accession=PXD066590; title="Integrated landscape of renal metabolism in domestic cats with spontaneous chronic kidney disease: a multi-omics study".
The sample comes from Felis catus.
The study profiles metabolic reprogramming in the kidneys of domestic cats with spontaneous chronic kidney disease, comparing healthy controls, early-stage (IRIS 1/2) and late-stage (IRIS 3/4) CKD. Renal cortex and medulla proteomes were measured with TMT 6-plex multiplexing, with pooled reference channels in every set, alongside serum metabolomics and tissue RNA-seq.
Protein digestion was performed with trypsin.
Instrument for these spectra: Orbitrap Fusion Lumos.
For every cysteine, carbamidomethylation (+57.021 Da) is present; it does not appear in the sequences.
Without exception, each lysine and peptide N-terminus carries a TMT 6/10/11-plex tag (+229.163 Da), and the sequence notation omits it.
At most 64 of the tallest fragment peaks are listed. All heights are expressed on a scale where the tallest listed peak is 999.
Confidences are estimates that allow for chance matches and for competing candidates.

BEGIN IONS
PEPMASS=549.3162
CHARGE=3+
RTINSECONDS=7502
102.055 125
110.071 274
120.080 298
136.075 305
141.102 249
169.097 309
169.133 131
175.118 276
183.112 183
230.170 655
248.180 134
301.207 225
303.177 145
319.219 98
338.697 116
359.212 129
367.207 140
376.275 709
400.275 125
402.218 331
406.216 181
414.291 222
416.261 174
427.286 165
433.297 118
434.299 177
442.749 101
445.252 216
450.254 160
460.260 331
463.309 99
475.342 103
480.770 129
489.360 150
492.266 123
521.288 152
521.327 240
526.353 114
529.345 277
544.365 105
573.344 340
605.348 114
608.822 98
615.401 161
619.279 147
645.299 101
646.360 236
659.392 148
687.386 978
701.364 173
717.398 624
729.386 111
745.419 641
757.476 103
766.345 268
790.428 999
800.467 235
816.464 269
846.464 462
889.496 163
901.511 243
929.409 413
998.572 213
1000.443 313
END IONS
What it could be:
1) ETLNLTSELLQR, probability 99%
Modified residues: only the fixed ones
Monoisotopic mass: 1644.9249 Da
Explained intensity: 33%
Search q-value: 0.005
Protein match: protein-histidine N-methyltransferase (SETD3, A0ABI7XIA0)
Position in protein: 42-53
Annotated peaks: 175.118 y1, 303.177 y2, 416.261 y3, 529.345 y4, 745.419 y6, 846.464 y7, 359.212 b1, 460.260 b2, 573.344 b3, 687.386 b4, 800.467 b5, 901.511 b6, 659.392 a4, 102.055 imm(E), 230.170 intact tag